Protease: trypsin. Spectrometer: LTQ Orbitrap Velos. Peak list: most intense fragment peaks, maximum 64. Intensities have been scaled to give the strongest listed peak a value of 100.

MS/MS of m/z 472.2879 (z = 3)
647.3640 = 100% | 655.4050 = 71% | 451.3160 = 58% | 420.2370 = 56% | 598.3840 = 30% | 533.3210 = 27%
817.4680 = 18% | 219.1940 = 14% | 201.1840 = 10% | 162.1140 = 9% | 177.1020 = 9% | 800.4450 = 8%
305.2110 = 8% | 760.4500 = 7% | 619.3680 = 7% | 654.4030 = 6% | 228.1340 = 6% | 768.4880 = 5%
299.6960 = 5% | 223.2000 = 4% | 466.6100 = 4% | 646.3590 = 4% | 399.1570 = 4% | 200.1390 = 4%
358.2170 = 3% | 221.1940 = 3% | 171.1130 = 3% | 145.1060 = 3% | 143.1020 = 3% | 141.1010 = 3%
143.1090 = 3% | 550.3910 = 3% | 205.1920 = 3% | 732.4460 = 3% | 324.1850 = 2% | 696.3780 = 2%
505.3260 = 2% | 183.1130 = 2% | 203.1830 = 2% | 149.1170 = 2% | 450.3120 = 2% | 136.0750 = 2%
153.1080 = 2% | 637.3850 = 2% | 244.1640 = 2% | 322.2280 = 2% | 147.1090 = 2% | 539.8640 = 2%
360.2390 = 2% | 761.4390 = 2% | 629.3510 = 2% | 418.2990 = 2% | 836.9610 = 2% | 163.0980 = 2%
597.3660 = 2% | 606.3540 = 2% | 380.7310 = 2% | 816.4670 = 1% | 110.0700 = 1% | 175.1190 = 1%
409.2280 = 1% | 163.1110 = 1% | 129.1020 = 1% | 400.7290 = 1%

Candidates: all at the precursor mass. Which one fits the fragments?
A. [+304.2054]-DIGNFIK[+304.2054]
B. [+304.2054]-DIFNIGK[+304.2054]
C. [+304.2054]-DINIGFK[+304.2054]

C ([+304.2054]-DINIGFK[+304.2054]). b and y ions matched: 3 for A, 3 for B and 10 for C.

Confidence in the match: 99%
Peak assignments: int IG (171.1130), int IN-28 (200.1390), int IN (228.1340), y2(2+) (299.6960), tag ion (305.2110), b1 (420.2370), y1 (451.3160), p-17(3+) (466.6100), a2 (505.3260), b2 (533.3210), y2 (598.3840), a3 (619.3680), b3-18 (629.3510), b3 (647.3640), y3 (655.4050), b4 (760.4500), y4 (768.4880), b5-17 (800.4450), b5 (817.4680)